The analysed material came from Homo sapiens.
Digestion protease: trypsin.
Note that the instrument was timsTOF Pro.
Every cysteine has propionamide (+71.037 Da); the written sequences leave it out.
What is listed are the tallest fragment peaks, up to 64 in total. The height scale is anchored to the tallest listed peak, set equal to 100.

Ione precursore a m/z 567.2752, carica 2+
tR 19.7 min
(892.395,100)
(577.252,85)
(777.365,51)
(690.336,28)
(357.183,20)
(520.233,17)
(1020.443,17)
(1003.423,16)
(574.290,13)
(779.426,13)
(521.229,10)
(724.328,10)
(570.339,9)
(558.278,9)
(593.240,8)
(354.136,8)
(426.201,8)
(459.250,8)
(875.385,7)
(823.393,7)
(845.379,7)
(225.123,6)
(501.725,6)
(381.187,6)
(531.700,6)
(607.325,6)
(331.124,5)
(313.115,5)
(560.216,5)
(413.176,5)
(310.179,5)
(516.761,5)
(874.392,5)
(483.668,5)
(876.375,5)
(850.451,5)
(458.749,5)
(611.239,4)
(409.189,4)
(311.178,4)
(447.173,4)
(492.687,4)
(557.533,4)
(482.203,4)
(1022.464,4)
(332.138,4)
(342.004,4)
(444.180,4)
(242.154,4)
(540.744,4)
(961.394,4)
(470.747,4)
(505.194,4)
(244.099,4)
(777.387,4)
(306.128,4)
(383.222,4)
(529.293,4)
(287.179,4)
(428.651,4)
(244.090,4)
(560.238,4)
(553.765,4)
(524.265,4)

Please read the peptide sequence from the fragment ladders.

The precursor at m/z 567.2752, charge 2+, has a neutral mass of 1132.536 Da.

The y series goes from the C-terminus, and its starting value is water plus a proton (19.018):
y(n) 520.233: +501.215 = a gap (residues unknown)
y(n) 577.252: +57.019 = G
y(n) 690.336: +113.084 = L/I
y(n) 777.365: +87.029 = S
y(n) 892.395: +115.030 = D
y(n) 1020.443: +128.048 = Q
From the last y ion to the intact peptide (MH+): 113.10 = L/I

b ladder, read from the N-terminal end, beginning with a proton (1.007):
b2 242.154: +241.147 = a mass that would fit L/I + Q
b3 357.183: +115.029 = D

So far the sequence reads LQDSLG(501.215 Da), with masses in place of the unread parts. L = Leu or Ile.

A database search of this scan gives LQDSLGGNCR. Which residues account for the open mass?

Gap 501.215 -> GNC(+71.04)R (501.212)
Calculated mass 1132.530 Da; observed 1132.536 Da.

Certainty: 0.99
Labelled peaks: 520.23 [y4] | 577.25 [y5] | 690.34 [y6] | 777.37 [y7] | 892.40 [y8] | 1020.44 [y9] | 242.15 [b2] | 357.18 [b3] | 332.14 [y2-NH3] | 560.22 [y5-NH3] | 874.39 [y8-H2O] | 1003.42 [y9-NH3] | 501.73 [y9-H2O²⁺] | 225.12 [b2-NH3] | 426.20 [b4-H2O] | 313.12 [int QDS-H2O] | 331.12 [int QDS]